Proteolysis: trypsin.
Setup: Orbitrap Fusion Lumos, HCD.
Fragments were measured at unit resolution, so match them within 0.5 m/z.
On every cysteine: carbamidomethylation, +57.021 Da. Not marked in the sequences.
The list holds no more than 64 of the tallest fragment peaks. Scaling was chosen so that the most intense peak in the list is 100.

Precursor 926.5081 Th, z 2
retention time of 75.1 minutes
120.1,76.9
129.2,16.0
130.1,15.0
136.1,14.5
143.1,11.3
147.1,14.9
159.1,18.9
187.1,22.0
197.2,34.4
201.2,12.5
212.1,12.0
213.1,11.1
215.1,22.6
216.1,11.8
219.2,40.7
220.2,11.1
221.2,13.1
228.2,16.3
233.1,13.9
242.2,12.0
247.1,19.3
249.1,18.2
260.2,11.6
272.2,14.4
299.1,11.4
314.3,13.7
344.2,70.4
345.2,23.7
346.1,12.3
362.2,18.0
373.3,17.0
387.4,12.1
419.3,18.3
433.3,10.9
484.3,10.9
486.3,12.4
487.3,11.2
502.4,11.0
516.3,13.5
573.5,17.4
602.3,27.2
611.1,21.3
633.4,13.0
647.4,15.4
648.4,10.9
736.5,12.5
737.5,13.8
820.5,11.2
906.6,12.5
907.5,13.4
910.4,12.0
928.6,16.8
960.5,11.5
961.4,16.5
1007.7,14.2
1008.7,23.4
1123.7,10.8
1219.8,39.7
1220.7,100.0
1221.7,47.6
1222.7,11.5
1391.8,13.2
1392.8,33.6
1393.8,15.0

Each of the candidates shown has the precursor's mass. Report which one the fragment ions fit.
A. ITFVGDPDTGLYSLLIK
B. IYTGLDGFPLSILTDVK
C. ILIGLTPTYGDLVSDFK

Answer A: ITFVGDPDTGLYSLLIK.

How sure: firm, 99%
Fragment annotation: 147.1 (y1) | 260.2 (y2) | 373.3 (y3) | 486.3 (y4) | 573.5 (y5) | 736.5 (y6) | 906.6 (y8) | 1007.7 (y9) | 1219.8 (y11) | 1391.8 (y13) | 215.1 (b2) | 362.2 (b3) | 633.4 (b6) | 129.2 (y1-H2O) | 242.2 (y2-H2O) | 197.2 (b2-H2O) | 344.2 (b3-H2O) | 187.1 (a2) | 433.3 (a4) | 120.1 (imm. F) | 136.1 (imm. Y)